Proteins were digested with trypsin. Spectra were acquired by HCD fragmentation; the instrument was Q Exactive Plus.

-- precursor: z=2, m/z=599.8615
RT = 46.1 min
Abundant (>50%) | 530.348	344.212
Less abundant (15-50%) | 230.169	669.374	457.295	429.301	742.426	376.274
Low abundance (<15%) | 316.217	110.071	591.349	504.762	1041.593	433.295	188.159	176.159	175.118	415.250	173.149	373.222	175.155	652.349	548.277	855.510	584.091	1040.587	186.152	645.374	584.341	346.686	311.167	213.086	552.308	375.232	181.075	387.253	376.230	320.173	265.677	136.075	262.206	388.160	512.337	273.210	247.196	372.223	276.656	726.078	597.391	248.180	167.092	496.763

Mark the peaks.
[(213.086, "internal-PD"), (230.169, "intact tag"), (316.217, "a1+"), (344.212, "b1+"), (376.274, "y1+"), (429.301, "a2+"), (433.295, "y2+"), (457.295, "b2+"), (512.337, "y3-H2O+"), (530.348, "y3+"), (591.349, "p-NH3++"), (645.374, "y4+"), (652.349, "b4-NH3+"), (669.374, "b4+"), (742.426, "y5+"), (855.510, "y6+")]

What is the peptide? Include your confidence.
(tmt)-NLPDPGK(tmt) - confident, 99%

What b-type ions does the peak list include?
b1, b2 and b4.